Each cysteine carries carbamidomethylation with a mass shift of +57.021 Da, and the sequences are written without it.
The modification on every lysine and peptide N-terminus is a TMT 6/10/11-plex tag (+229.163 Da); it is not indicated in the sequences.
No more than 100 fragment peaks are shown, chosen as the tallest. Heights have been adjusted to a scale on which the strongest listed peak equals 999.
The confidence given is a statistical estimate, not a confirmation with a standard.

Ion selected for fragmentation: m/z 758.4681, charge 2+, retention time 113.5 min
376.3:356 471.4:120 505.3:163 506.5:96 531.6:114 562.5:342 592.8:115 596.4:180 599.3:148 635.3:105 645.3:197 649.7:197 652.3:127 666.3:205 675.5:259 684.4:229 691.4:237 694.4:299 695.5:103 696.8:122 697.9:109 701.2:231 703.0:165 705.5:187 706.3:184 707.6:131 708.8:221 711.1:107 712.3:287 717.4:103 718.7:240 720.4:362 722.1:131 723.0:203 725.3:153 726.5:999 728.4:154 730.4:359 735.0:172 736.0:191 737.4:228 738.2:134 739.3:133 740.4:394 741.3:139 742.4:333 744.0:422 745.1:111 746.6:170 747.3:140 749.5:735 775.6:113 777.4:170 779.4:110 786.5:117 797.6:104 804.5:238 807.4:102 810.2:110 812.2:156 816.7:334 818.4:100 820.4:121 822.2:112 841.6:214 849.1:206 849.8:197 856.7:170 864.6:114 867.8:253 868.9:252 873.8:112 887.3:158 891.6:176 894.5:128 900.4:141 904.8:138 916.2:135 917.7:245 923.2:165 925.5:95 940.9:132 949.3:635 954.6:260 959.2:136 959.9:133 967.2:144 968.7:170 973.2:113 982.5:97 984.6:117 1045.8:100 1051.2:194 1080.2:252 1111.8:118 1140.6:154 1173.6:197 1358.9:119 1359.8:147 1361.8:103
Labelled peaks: y1 +K = 376.3; y2 +W = 562.5; y3 +L = 675.5; y4 +E = 804.5; y5 +L = 917.7; y6 +Q = 1045.8; b2 +LQ = 471.4; b3 +Q = 599.3; b5 +LE = 841.6; b6 +L = 954.6; y4-18 = 786.5; p-18^2 = 749.5
Peptide call: LQQLELWK
Match confidence: high
Alternatives: nothing close
Mass error: -0.7 ppm
Intensity explained: 16%
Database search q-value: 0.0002
Protein match: Methyltransferase-like protein 22 (METTL22, Q9BUU2)
Position in protein: 390-397
Organism: Homo sapiens
Order not shown by the fragments: L1-Q2

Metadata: organism=Homo sapiens. Sample details: fraction: 2. The digestion used trypsin. The instrument in this experiment was Orbitrap Fusion Lumos; ions were fragmented by CID. Fragments were measured at unit resolution, so match them within 0.5 m/z.